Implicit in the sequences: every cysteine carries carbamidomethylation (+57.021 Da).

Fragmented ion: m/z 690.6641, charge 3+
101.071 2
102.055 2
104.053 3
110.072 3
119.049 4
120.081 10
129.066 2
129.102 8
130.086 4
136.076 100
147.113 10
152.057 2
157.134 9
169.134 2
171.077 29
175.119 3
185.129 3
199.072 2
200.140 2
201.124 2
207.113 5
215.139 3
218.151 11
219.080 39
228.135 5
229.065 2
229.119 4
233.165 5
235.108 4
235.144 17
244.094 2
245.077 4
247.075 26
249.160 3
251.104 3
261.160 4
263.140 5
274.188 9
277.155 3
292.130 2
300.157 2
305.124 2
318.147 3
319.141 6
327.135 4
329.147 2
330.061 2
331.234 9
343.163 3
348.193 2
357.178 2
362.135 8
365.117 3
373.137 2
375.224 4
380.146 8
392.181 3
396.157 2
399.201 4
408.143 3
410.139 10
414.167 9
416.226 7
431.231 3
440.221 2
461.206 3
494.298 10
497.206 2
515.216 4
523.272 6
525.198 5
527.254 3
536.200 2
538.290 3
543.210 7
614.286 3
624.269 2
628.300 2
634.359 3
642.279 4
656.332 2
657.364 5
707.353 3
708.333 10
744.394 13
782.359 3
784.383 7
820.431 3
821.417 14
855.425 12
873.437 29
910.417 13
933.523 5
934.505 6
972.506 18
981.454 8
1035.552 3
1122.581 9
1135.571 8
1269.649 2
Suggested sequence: VQEALDAGAAYAGADEYIDK
Match probability: 99%
Molecular formula: C90H136N22O34 | Monoisotopic mass: 2068.9589 Da | Matched intensity: 29% | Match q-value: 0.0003 | From protein: Large ribosomal subunit protein uL1 (rplA, A0A0B7GTZ5) | Position in protein: 80-99 | Precursor neutral mass: 2068.970 Da
Assigned peaks:
147.113 y1
375.224 y3
538.290 y4
782.359 y6
910.417 y8
981.454 y9
228.135 b2
357.178 b3
656.332 b6
784.383 b8
855.425 b9
129.102 y1-H2O
130.086 y1-NH3
200.140 a2
244.094 DAG internal
292.130 YAG internal
300.157 ALD internal
329.147 QEA internal
373.137 GADE internal
392.181 YID internal
408.143 DEY internal
101.071 imm. Q
102.055 imm. E
136.076 imm. Y
Likely interfering peptide: DMYVESYYIAK (2+), giving y2 218.151, b2 247.075, y3 331.234, b3 410.139, y4 494.298, y5 657.364, y6 744.394, y7 873.437, y8 972.506, y9 1135.571

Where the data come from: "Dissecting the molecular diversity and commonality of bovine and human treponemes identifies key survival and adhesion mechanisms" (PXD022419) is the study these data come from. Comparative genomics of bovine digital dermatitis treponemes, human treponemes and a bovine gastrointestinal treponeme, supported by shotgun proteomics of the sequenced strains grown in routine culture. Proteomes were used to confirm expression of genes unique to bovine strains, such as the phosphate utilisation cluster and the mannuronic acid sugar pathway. Recorded for this sample: organism: Treponema phagedenis; material: cell pellet. Enzymatic digestion was performed using trypsin. Analysis was carried out on Q Exactive.